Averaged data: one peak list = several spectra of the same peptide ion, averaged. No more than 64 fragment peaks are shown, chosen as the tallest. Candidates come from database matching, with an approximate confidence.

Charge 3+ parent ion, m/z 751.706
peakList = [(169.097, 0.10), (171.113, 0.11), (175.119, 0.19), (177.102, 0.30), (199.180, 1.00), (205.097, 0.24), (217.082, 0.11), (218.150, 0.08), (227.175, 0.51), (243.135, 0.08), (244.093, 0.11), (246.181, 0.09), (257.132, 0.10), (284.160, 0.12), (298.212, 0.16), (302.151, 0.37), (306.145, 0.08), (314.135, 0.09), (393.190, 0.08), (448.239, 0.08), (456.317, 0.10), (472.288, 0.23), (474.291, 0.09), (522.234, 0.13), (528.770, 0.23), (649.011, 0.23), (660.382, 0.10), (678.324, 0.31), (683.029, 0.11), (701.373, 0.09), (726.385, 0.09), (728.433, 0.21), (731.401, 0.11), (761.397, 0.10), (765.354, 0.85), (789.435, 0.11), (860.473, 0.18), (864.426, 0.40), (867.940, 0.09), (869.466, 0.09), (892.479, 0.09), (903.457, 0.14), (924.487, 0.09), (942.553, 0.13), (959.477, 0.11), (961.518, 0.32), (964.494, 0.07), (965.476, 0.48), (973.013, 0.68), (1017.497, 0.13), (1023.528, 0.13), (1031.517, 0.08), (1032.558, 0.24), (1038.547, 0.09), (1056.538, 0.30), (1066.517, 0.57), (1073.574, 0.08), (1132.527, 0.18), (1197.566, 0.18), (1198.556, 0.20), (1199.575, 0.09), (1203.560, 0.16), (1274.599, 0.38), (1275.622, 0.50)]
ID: EIKDPRLGM(ox)MTTVSGVEMSR (98%)
Calculated monoisotopic mass: 2252.0963 Da
Intensity explained: 35%
Cleavages seen: 10 of 19
Species: Escherichia coli
Fragment assignments: 175.119 y1 +R | 393.190 y3 +MS | 522.234 y4 +E | 678.324 y6 +GV | 765.354 y7 +S | 864.426 y8 +V | 965.476 y9 +T | 1066.517 y10 +T | 1197.566 y11 +M | 243.135 b2 +EI | 1056.538 b9 | 528.770 b9^2 | 302.151 y5-H2O^2 | 892.479 b8-NH3 | 1038.547 b9-H2O | 1198.556 y11 13C | 1199.575 y11 13C2

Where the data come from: Species sampled: Escherichia coli. Fragmentation technique: HCD.